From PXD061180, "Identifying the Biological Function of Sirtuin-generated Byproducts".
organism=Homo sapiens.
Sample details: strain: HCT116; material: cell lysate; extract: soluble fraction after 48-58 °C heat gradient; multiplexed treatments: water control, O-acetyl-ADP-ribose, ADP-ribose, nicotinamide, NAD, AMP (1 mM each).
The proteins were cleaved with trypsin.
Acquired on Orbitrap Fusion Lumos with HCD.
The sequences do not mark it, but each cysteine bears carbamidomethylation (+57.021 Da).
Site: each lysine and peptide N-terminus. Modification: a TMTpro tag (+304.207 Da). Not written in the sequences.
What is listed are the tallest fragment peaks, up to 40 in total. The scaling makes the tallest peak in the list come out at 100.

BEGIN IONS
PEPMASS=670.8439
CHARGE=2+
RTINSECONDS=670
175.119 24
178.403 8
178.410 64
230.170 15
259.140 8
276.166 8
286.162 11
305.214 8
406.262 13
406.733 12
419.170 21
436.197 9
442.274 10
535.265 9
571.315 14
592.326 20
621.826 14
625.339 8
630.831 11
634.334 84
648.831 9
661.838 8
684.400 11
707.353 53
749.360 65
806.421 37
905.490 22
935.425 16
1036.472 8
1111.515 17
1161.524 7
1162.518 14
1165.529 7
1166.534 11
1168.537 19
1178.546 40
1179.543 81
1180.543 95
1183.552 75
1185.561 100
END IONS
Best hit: TADDVVCTR 0.99
Elemental formula: C48[13C]7H94N14[15N]2O20S
Theoretical neutral mass: 1339.6727 Da
Precursor error: +0.4 ppm
Share of listed intensity explained: 38%
From protein: Cellular retinoic acid-binding protein 2 (CRABP2, P29373)
Protein positions: 125-133
Neutral mass: 1339.673 Da
Order taken from the database: A2-D3
Peak identities:
* 175.119 = y(1)
* 276.166 = y(2)
* 436.197 = y(3)
* 535.265 = y(4)
* 634.334 = y(5)
* 749.360 = y(6)
* 935.425 = y(8)
* 406.262 = b(1)
* 592.326 = b(3)
* 707.353 = b(4)
* 806.421 = b(5)
* 905.490 = b(6)
* 259.140 = y(2)-NH3
* 419.170 = y(3)-NH3
* 661.838 = precursor-H2O^2
* 305.214 = cleaved tag